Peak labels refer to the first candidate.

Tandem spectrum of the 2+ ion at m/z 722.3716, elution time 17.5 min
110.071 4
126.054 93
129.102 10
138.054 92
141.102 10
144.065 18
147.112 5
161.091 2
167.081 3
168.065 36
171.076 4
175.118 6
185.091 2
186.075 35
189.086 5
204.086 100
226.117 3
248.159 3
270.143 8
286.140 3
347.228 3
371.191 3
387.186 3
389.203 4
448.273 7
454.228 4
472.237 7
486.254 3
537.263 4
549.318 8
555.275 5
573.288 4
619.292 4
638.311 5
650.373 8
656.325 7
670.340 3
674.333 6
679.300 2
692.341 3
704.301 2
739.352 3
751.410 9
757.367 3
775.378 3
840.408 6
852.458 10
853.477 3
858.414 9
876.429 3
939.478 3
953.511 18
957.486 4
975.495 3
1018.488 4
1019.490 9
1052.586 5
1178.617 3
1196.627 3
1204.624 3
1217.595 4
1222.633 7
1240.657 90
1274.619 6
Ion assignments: y1-H2O (129.102), oxonium HexNAc fragment (138.054), oxonium HexNAc fragment (144.065), y1 (147.112), a2 (161.091), oxonium HexNAc-2H2O (168.065), b2-H2O (171.076), oxonium HexNAc-H2O (186.075), b2 (189.086), oxonium HexNAc (204.086), y2 (248.159), b3-H2O (270.143), y3 (347.228), b4-H2O (371.191), b4 (389.203), y4 (448.273), b5-H2O (472.237), y5 (549.318), b6-H2O (573.288), y6 (650.373), b7-H2O (674.333), b7 (692.341), y7 (751.410), b8-H2O (775.378), y8 (852.458), b9-H2O (876.429), y9 (953.511), b10-H2O (975.495), y10 (1052.586), Y0 (1240.657)
Best match: STVTTTTTTVTK + O-linked sugar of composition HexNAc1 (+203.079 Da) (site open)
Confidence in the match: 90%
Competing matches: none
Observed mass: 1442.729 Da

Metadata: The analysed material came from Homo sapiens. The sample: strain: A549; material: cell lysate immunoprecipitate; extract: anti-FLAG immunoprecipitation. Cleavage enzyme: trypsin. These are HCD spectra acquired on Orbitrap Exploris 480.